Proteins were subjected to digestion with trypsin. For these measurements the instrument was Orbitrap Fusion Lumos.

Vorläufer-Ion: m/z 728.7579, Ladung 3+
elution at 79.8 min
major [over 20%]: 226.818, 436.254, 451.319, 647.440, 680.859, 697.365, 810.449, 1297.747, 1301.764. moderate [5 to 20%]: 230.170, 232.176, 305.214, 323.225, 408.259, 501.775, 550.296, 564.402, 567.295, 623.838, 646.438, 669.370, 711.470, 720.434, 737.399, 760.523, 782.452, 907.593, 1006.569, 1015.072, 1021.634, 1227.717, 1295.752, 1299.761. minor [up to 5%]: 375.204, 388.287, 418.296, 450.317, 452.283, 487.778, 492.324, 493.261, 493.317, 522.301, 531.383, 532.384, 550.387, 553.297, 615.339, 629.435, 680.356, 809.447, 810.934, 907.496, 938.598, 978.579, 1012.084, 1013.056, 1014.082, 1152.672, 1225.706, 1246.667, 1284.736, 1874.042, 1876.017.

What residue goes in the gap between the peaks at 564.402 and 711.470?
A gap of 147.068 fits phenylalanine (F), residue mass 147.068.

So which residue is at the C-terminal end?
That is lysine (K).

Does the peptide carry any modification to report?
Yes. To report: a TMTpro tag on the N-terminus and a TMTpro tag on K12.

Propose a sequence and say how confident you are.
#1 (tmtpro)-RFHQEMLNLFLK(tmtpro): very high, 99%

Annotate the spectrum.
451.319	y1
564.402	y2
711.470	y3
938.598	y5
501.775	b5++
567.295	b6++
1246.667	b7
623.838	b7++
680.859	b8++
737.399	b9++
810.934	b10++
493.261	b5-NH3++
305.214	tag ion
Further peaks fit a co-eluting peptide: (tmtpro)-MNFLPVK(tmtpro), charge 2, m/z 728.95; its peaks: b2 550.296, y2 550.387, y3 647.440, b3 697.365, y4 760.523, b4 810.449, b5 907.496, y5 907.593, b6 1006.569, y6 1021.634